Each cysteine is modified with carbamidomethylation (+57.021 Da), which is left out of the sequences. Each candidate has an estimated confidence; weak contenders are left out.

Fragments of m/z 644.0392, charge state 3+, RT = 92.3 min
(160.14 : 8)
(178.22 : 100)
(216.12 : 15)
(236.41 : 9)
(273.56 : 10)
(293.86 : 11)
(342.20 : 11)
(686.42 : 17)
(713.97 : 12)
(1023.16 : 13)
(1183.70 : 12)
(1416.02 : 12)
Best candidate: LDLITVEAFK(gg)PILSTR
P(correct): 60%
Peak assignments: 686.42: y6; 342.20: b3

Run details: Sample organism: Homo sapiens. Sample conditions: strain: HEK293T; material: cells; genotype: mysterin RZ finger mutant (H4509A) overexpression; extract: K-ε-GG ubiquitin remnant peptide enrichment. Digest: trypsin. Precursors were fragmented using HCD; instrument: Orbitrap Fusion Lumos.